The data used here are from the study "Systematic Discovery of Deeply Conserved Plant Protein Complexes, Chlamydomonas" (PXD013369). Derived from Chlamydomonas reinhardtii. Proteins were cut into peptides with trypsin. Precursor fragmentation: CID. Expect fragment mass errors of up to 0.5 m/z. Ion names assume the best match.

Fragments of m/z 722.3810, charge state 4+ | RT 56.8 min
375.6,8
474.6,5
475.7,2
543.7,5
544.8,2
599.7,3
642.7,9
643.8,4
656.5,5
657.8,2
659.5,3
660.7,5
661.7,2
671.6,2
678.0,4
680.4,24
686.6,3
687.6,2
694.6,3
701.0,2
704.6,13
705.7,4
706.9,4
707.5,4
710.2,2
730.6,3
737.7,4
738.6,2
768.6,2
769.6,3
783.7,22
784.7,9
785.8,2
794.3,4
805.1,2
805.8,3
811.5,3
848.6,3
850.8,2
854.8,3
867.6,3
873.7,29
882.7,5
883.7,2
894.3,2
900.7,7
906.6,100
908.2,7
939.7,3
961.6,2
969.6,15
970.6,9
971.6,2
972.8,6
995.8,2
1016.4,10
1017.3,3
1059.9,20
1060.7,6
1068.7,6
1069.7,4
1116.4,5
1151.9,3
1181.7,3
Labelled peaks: 1068.7 y8, 1016.4 y16++, 1059.9 y17++ +S, 1151.9 y19++ +AL, 906.6 y23+++, 769.6 b8, 707.5 b14++, 1069.7 y8 iso1
Candidate sequences:
- AVVGEEALSSEDLLYLEFLEKFEKK (prob. 99%)
Modified residues: none; Calculated mass: 2885.4950 Da; Error: -0.0 ppm; Explained intensity: 34%; Bonds covered: 6 of 24; Taxon: Chlamydomonas reinhardtii; Neutral mass: 2885.495 Da; Stretches of unproven order: A1-V2, V3-E6, A7-L8, S10-L14, Y15-E17, F18-K25